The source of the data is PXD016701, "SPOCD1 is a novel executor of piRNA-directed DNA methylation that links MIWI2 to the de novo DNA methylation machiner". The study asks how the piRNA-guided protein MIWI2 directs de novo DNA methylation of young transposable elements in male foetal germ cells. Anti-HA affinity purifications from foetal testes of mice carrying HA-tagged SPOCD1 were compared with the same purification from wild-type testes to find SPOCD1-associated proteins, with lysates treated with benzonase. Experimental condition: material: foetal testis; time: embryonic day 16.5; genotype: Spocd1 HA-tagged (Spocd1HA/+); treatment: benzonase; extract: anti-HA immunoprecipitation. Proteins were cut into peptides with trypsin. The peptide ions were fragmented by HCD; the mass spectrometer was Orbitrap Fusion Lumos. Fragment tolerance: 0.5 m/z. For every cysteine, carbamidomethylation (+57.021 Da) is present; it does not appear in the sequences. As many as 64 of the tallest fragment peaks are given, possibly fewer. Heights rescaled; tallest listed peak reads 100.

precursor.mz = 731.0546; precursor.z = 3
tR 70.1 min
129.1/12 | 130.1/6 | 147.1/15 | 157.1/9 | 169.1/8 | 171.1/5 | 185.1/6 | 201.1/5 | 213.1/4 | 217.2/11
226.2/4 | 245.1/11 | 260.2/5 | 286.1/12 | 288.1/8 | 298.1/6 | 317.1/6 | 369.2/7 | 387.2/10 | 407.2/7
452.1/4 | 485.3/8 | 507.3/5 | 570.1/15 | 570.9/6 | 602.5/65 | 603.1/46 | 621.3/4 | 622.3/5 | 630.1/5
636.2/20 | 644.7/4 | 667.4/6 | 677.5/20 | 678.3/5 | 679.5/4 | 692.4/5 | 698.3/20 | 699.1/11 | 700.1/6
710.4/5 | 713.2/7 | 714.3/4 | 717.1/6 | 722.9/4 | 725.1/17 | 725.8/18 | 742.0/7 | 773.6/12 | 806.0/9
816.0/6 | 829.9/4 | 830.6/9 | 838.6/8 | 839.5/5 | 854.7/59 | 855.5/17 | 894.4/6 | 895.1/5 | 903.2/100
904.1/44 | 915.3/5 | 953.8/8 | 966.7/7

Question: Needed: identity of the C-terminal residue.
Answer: K, lysine.

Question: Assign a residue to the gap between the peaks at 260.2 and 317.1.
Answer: Observed 56.9, residue mass 57.0, matched to glycine (G).

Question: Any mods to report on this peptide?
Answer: Nope.

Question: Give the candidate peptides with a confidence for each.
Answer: VGETPPKEPQDRLQMPAGLK (very high)

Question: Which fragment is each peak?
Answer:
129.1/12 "a2 or y1-18" | 130.1/6 "unassigned" | 147.1/15 "y1" | 157.1/9 "b2" | 169.1/8 "unassigned" | 171.1/5 "unassigned" | 185.1/6 "unassigned" | 201.1/5 "unassigned" | 213.1/4 "unassigned" | 217.2/11 "unassigned"
226.2/4 "unassigned" | 245.1/11 "unassigned" | 260.2/5 "y2" | 286.1/12 "b3" | 288.1/8 "unassigned" | 298.1/6 "unassigned" | 317.1/6 "y3" | 369.2/7 "b4-18" | 387.2/10 "b4" | 407.2/7 "unassigned"
452.1/4 "unassigned" | 485.3/8 "y5" | 507.3/5 "y9^2" | 570.1/15 "y15^3 or b15^3" | 570.9/6 "unassigned" | 602.5/65 "y16^3" | 603.1/46 "unassigned" | 621.3/4 "unassigned" | 622.3/5 "unassigned" | 630.1/5 "unassigned"
636.2/20 "y17^3" | 644.7/4 "unassigned" | 667.4/6 "unassigned" | 677.5/20 "y12^2" | 678.3/5 "unassigned" | 679.5/4 "unassigned" | 692.4/5 "unassigned" | 698.3/20 "y19^3" | 699.1/11 "unassigned" | 700.1/6 "unassigned"
710.4/5 "unassigned" | 713.2/7 "unassigned" | 714.3/4 "unassigned" | 717.1/6 "unassigned" | 722.9/4 "unassigned" | 725.1/17 "p-18^3" | 725.8/18 "unassigned" | 742.0/7 "y13^2" | 773.6/12 "unassigned" | 806.0/9 "y14^2"
816.0/6 "unassigned" | 829.9/4 "unassigned" | 830.6/9 "unassigned" | 838.6/8 "unassigned" | 839.5/5 "unassigned" | 854.7/59 "y15^2" | 855.5/17 "unassigned" | 894.4/6 "unassigned" | 895.1/5 "unassigned" | 903.2/100 "y16^2"
904.1/44 "unassigned" | 915.3/5 "unassigned" | 953.8/8 "unassigned" | 966.7/7 "b18^2"